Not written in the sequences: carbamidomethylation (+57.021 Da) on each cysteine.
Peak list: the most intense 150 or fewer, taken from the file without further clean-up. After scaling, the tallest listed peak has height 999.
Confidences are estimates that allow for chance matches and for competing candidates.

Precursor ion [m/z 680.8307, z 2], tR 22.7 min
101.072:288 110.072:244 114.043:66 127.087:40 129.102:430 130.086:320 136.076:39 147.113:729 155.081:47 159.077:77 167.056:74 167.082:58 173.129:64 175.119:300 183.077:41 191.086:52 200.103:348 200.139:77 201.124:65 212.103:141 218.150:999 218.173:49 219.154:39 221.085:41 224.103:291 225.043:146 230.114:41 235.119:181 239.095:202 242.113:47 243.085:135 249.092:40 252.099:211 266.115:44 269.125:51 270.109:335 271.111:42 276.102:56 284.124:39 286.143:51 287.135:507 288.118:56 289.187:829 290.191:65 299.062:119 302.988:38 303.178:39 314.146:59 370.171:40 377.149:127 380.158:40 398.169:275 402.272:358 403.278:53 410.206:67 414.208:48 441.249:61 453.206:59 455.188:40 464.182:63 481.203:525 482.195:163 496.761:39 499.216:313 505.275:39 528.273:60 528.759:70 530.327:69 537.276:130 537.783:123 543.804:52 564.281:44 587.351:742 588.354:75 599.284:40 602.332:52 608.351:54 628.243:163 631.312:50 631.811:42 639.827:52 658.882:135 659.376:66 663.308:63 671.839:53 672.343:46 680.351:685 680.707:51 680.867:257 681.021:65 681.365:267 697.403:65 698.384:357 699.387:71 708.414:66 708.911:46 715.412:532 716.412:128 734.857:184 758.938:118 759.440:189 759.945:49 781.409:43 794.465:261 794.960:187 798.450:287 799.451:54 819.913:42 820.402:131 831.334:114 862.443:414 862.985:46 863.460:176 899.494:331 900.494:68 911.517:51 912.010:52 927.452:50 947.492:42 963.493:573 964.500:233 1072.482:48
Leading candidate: [Gln->pyro-Glu]-QSAQTM[Oxidation]QGQLAAK, probability 98%
Calculated mass: 1359.6453 Da; Precursor mass error: +1.2 ppm; Intensity explained: 62%; Organism: Frankia alni; Observed mass: 1359.647 Da
Peaks accounted for: y2 = 218.15 | y3 = 289.19 | y6 = 587.35 | y1 = 147.11 | y9 = 963.49 | y7 = 715.41 | b5-H2O = 481.20 | internal SAQ = 287.14 | y1-H2O = 129.10 | y8 = 862.44 | y4 = 402.27 | y7-NH3 = 698.38 | internal AQ = 200.10 | b3 = 270.11 | y9-CH4SO = 899.49 | y1-NH3 = 130.09 | b5 = 499.22 | imm(Q) = 101.07 | y8-CH4SO = 798.45 | b4 = 398.17 | y9 M+1 = 964.50 | b3-H2O = 252.10 | b6-H2O = 628.24 | internal QT-H2O = 212.10 | y10-H2O^2 = 537.28 | y7 M+1 = 716.41 | internal QTM[Oxidation] = 377.15 | b8 = 831.33 | y2-H2O = 200.14 | internal SA = 159.08 | y6 M+1 = 588.35 | y7-NH3 M+1 = 699.39 | y5 = 530.33 | y9-CH4SO M+1 = 900.49 | y2-NH3 = 201.12 | y3 M+1 = 290.19 | internal QGQ = 314.15 | internal M[Oxidation]Q = 276.10 | y8-CH4SO M+1 = 799.45 | y4 M+1 = 403.28 | internal SAQ-H2O = 269.13 | b10 = 1072.48 | a3 = 242.11 | b3 M+1 = 271.11 | internal QT = 230.11 | a4 = 370.17 | internal TM[Oxidation] = 249.09 | b4-H2O = 380.16 | y2 M+1 = 219.15

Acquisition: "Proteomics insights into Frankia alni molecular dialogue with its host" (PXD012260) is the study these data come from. Species of origin: Frankia alni ACN14a. Sample conditions: strain: ACN14a. The protease here was trypsin. Mass spectrometer: Q Exactive.